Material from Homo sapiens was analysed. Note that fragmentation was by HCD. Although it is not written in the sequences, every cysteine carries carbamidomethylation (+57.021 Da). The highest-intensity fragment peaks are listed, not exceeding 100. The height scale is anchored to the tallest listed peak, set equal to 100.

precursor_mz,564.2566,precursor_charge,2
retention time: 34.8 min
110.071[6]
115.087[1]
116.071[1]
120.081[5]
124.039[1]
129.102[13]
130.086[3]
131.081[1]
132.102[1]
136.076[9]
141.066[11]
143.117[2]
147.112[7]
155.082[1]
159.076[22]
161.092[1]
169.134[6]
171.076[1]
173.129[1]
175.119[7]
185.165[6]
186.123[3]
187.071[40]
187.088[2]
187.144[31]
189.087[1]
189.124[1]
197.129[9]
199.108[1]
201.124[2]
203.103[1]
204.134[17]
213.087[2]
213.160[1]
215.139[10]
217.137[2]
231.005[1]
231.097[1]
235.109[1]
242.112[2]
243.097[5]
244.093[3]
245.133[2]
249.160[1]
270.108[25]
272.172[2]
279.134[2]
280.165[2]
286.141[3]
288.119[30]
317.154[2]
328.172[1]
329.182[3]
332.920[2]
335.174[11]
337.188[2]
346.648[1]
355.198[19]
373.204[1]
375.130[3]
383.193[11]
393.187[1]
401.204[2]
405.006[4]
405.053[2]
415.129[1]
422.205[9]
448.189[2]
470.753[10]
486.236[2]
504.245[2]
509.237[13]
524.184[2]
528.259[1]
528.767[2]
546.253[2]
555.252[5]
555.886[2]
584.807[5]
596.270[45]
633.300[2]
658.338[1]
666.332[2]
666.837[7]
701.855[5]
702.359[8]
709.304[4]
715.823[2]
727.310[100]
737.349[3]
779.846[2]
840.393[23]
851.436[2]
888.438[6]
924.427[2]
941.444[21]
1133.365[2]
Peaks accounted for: y1 at 147.112 | y2 at 204.134 | y3 at 335.174 | y4 at 422.205 | y5 at 509.237 | y6 at 596.270 | y7 at 727.310 | y8 at 840.393 | y9 at 941.444 | b2 at 187.071 | b3 at 288.119 | b4 at 401.204 | y1-H2O at 129.102 | y1-NH3 at 130.086 | y2-H2O at 186.123 | y7-H2O at 709.304 | y9-NH3 at 924.427 | b3-H2O at 270.108 | b4-H2O at 383.193 | a2 at 159.076 | parent-H2O^2 at 555.252 | int(TI-CO) at 187.144 | int(TI-H2O) at 197.129 | int(ET-CO) at 203.103 | int(ET-H2O) at 213.087 | int(TI) at 215.139 | int(IM-CO) at 217.137 | int(ET) at 231.097 | int(IM) at 245.133
Interpretation: GETIMSSSMGK - 0.99
Mods: none
Molecular formula: C44H78N12O18S2
Error: -1.1 ppm
Bond coverage: 9 of 10
Protein match: Coatomer subunit delta (ARCN1, P48444)
Residues: 246-256
Neutral mass: 1126.499 Da
Residues whose order the peaks leave open: G1-E2